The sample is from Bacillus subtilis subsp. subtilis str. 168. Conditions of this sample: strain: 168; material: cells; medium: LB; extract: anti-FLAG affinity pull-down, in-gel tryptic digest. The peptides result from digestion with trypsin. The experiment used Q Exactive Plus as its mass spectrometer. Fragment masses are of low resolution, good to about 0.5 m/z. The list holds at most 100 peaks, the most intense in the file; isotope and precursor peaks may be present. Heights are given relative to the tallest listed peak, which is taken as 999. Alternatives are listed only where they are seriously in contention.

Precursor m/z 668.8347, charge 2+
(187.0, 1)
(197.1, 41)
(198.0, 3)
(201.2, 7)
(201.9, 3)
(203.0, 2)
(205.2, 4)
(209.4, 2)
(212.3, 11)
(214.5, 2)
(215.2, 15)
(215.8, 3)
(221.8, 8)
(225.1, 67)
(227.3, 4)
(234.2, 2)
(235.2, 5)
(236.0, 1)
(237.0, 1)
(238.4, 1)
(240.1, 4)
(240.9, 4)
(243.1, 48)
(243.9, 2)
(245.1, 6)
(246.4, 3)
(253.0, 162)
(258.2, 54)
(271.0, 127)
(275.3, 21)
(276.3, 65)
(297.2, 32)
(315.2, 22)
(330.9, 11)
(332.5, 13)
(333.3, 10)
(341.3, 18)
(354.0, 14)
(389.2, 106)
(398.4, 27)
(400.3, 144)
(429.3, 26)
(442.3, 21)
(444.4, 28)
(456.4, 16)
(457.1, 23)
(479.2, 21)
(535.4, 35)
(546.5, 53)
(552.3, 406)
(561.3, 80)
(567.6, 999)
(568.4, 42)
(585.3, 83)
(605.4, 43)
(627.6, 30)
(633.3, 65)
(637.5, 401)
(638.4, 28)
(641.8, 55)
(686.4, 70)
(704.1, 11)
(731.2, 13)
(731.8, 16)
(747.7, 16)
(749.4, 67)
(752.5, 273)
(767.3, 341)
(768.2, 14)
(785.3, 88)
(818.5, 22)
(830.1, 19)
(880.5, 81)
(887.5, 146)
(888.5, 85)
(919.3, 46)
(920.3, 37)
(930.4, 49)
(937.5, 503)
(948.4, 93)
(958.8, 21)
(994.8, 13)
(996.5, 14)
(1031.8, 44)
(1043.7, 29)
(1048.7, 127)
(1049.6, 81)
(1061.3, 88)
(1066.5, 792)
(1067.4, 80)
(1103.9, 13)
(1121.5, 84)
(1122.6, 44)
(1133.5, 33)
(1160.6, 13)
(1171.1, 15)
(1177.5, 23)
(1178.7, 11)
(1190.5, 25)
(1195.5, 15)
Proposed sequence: [Acetyl]-VEEGQTVYIEK 0.80
Ions assigned:
  243.1 a2
  253.0 b2-H2O
  258.2 y2-H2O
  271.0 b2
  276.3 y2
  389.2 y3
  400.3 b3
  429.3 a4
  457.1 b4
  552.3 y4
  585.3 b5
  633.3 y5-H2O
  686.4 b6
  752.5 y6
  767.3 b7-H2O
  768.2 b7-H2O iso1
  785.3 b7
  880.5 y7
  930.4 b8-H2O
  937.5 y8
  948.4 b8
  1043.7 b9-H2O
  1066.5 y9
  1067.4 y9 iso1
  1177.5 y10-H2O
  1178.7 y10-H2O iso1
  1190.5 b10